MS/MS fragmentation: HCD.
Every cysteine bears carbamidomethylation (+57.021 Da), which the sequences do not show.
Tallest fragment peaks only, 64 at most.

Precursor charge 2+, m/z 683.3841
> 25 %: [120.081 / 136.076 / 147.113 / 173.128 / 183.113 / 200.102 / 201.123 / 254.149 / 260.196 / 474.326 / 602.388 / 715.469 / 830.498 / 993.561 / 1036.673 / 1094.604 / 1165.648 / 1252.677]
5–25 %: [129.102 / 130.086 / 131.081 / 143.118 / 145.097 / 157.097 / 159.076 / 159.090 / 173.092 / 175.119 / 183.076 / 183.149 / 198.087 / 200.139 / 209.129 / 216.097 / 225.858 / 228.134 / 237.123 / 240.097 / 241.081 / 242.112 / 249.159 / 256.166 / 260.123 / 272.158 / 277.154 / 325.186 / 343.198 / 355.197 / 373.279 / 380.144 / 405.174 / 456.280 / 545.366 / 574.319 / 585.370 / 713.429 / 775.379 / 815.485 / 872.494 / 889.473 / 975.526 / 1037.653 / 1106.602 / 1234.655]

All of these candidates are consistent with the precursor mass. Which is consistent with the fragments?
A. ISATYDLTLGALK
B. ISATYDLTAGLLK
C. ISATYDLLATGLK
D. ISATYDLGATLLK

Answer: D (ISATYDLGATLLK). b and y ion matches: 11 for A, 12 for B, 11 for C and 14 for D.

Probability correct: 99%
Marked peaks: 183.113 b2-H2O, 830.498 y8, 201.123 b2, 602.388 y6, 993.561 y9, 173.128 a2, 254.149 b3-H2O, 715.469 y7, 1252.677 y12, 136.076 imm. Y, 1094.604 y10, 1165.648 y11, 147.113 y1, 474.326 y4, 260.196 y2, 129.102 y1-H2O, 260.123 SAT internal, 242.112 SAT-H2O internal, 159.076 SA internal, 380.144 TYD internal, 173.092 AT internal, 130.086 y1-NH3, 355.197 b4-H2O, 373.279 y3, 145.097 AT-CO internal, 131.081 SA-CO internal, 545.366 y5, 272.158 b3, 1234.655 y12-H2O, 574.319 y11-H2O 2+, 343.198 LGAT internal